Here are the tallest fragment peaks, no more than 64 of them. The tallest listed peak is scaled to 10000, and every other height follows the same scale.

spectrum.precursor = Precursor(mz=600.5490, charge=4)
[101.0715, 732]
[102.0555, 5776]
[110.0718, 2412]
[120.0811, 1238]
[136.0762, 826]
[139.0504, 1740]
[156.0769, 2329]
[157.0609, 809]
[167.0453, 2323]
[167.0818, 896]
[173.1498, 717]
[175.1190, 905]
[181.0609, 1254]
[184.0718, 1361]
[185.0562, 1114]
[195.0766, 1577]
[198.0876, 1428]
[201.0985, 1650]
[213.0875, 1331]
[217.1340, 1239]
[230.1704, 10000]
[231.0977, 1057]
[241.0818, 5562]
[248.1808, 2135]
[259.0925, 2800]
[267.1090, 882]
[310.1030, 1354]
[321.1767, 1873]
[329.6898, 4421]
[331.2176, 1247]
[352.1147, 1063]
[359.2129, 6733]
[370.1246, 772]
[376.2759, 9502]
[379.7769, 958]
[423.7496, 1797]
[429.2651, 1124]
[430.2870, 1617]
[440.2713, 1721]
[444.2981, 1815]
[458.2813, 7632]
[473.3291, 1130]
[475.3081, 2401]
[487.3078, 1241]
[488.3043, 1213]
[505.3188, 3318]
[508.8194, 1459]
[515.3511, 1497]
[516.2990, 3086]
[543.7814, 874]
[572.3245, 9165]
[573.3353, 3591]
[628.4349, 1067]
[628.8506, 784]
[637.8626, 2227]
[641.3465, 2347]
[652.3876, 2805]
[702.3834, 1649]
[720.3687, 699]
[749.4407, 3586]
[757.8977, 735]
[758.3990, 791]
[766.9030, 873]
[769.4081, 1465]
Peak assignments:
376.2759  y1 +K(+229.16)
379.7769  y4²⁺ +LLR
444.2981  y5²⁺ +E
508.8194  y6²⁺ +E
573.3353  y7²⁺ +E
637.8626  y8²⁺ +E
702.3834  y9²⁺ +E
766.9030  y10²⁺ +E
359.2129  b1 +(+229.16)-E
458.2813  b2 +V
572.3245  b3 +N
515.3511  y2-NH3
628.4349  y3-NH3
628.8506  y8-H2O²⁺
757.8977  y10-H2O²⁺
440.2713  b2-H2O
641.3465  b4-H3PO4
769.4081  b5-H3PO4
331.2176  a1
430.2870  a2
231.0977  EE-CO internal
241.0818  EE-H2O internal
259.0925  EE internal
101.0715  Q immonium
102.0555  E immonium
230.1704  intact tag
758.3990  y10-H2O²⁺+i
Matches:
#1 (+229.16)-EVNS(+79.97)QEEEEEELLRK(+229.16) (0.99)
Modified residues: a TMT 6/10/11-plex tag on the N-terminus, phosphorylation on S4 and a TMT 6/10/11-plex tag on K15 | Elemental formula: C92[13C]8H166N23[15N]2O40P | Calculated monoisotopic mass: 2398.1671 Da | Precursor error: -0.1 ppm | Share of listed intensity explained: 58% | Bond coverage: 11 of 14 | Protein's organism: Homo sapiens | Precursor neutral mass: 2398.167 Da

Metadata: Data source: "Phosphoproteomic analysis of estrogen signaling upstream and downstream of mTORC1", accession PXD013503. The sample comes from Homo sapiens. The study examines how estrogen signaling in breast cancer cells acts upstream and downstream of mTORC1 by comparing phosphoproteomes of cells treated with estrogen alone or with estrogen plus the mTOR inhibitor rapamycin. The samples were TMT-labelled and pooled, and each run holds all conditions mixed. Conditions of this sample: strain: MCF-7; material: cells; mixed conditions: estrogen; estrogen plus rapamycin. Spectra were acquired on Q Exactive.